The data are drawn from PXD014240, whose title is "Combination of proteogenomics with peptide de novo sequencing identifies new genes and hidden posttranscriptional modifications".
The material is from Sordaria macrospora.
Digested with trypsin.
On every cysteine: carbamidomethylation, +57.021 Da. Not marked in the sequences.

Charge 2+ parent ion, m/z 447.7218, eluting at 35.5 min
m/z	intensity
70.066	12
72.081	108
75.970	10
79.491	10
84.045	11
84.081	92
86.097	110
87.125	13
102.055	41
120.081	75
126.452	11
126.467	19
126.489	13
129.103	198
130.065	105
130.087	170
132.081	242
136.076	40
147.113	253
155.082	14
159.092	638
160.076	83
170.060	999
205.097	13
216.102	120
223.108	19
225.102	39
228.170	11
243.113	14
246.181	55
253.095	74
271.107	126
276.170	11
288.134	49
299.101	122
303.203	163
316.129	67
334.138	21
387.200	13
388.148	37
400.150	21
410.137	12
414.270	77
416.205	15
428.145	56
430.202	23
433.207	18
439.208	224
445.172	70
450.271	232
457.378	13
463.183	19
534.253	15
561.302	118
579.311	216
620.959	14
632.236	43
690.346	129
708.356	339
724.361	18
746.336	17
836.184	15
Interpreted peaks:
imm. V	72.081
imm. E-H2O	84.045
imm. K-NH3	84.081
imm. E	102.055
imm. F	120.081
y1-H2O	129.103
y1-NH3	130.087
y1	147.113
imm. W	159.092
int. FG	205.097
y2-H2O	228.170
y2	246.181
a2	288.134
y3	303.203
b2	316.129
int. EFG	334.138
int. EFGV	433.207
parent-NH3^2+	439.208
b3	445.172
y4	450.271
int. EEFG	463.183
y5-H2O	561.302
y5	579.311
y6-H2O	690.346
y6	708.356
Sequence: WEEFGVK (confidence 0.99)
Mods: none; Formula: C43H59N9O12; Error: +0.8 ppm; Bonds covered: 6 of 6; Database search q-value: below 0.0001; Protein match: Uncharacterized protein (SMACR_02840, A0A8S8ZV32); Protein positions: 117-123; Protein's organism: Sordaria macrospora; Measured neutral mass: 893.429 Da; Order taken from the database: none